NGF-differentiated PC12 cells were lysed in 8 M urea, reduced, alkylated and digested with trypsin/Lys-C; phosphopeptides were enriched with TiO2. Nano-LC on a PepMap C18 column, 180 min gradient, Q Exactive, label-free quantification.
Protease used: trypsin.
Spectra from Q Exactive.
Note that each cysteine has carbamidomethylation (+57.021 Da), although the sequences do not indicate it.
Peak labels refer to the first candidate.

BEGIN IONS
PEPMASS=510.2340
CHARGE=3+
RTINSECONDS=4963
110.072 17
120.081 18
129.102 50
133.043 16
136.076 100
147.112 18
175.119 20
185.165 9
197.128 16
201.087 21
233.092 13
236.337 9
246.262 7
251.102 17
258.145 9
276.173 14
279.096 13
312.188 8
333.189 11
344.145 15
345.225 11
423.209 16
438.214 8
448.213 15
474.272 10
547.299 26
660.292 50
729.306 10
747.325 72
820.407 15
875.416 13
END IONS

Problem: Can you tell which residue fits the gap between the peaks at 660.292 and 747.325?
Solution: It works out to 87.033, which fits serine (S) (residue mass 87.032).

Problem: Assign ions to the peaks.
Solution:
- imm F, 120.08
- imm Y, 136.08
- y1, 175.12
- a2, 251.10
- b2, 279.10
- y3, 333.19
- int DLD, 344.15
- y8++, 438.21
- y4, 448.21
- y6, 660.29
- y7-H2O, 729.31
- y7, 747.33
- y8, 875.42

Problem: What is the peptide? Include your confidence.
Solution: YDLDFKSPDDASR, 99%

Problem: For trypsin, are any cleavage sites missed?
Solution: No cut occurred after K6, so the count is 1.